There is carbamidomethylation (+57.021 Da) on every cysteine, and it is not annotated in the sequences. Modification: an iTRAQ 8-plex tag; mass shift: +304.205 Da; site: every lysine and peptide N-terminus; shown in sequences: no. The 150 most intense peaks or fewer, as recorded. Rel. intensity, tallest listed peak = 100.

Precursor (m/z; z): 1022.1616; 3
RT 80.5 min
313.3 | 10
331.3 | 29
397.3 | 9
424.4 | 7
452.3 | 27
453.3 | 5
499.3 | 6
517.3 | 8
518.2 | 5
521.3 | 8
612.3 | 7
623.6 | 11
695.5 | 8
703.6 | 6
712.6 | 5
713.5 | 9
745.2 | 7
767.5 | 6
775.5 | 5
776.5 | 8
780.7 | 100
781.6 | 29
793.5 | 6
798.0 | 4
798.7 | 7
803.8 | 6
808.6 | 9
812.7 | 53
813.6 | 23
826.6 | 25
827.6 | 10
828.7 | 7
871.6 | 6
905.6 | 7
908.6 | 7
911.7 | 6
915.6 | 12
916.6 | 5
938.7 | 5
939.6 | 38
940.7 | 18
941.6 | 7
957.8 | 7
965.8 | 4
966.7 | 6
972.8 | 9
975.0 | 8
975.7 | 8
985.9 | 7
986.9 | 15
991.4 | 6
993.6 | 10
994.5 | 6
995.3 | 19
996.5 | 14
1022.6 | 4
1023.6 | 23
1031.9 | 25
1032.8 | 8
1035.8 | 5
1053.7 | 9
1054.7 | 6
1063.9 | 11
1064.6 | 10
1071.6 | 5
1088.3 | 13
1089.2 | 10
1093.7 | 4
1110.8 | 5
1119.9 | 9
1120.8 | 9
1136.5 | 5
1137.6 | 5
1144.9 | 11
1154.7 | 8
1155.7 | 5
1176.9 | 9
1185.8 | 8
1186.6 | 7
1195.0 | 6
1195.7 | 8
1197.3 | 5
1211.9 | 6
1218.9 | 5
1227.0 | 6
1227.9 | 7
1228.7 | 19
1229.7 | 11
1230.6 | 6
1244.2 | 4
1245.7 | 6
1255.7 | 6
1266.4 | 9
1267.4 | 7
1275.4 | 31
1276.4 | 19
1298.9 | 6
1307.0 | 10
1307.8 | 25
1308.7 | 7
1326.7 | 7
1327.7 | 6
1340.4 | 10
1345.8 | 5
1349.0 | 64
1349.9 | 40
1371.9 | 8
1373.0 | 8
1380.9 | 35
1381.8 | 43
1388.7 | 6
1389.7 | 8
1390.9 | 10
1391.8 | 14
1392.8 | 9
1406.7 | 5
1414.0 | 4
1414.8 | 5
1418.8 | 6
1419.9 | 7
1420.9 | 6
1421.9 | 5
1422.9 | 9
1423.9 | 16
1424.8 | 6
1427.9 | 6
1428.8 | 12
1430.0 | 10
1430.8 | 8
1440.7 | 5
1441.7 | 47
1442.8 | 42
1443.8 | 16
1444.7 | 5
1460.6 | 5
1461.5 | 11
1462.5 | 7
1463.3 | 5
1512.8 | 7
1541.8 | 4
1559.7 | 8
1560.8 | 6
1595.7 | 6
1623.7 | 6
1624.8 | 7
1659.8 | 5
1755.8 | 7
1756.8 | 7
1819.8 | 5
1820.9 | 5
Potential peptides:
* FCTLLGGTTADAM(+15.99)CPILEFEADRR: firm
PTMs: oxidation on M13
Chemical formula: C124[13C]7H210N35[15N]O42S3
Theoretical neutral mass: 3063.4771 Da
Error: -4.6 ppm
Intensity explained: 29%
Cleavages seen: 15 of 23
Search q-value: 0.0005
Order taken from the database: M13-C14, P15-E18, F19-E20, A21-D22
Labelled peaks: 331.3 y2; 517.3 y4; 793.5 y6; 397.3 y6^2; 1245.7 y10; 623.6 y10^2; 812.7 y13^2; 1176.9 y21^2; 1307.0 y23^2; 452.3 b1; 612.3 b2; 713.5 b3; 826.6 b4; 939.6 b5; 1053.7 b7; 1154.7 b8; 1255.7 b9; 1326.7 b10; 1441.7 b11; 1512.8 b12; 1819.8 b14; 313.3 y2-H2O; 499.3 y4-H2O; 775.5 y6-H2O; 1228.7 y10-NH3; 1388.7 y11-NH3; 424.4 a1; 453.3 b1 isotope; 827.6 b4 isotope; 940.7 b5 isotope; 1054.7 b7 isotope; 1155.7 b8 isotope; 1229.7 y10-NH3 isotope; 1327.7 b10 isotope; 1442.8 b11 isotope; 1820.9 b14 isotope

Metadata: Organism of origin: Rattus rattus. Conditions of this sample: material: INS-1E insulinoma cells; strain: INS-1E. Proteins were subjected to digestion with trypsin. Recorded with CID fragmentation (instrument: LTQ Orbitrap Velos). Low-resolution MS/MS; allow 0.5 m/z on fragment masses.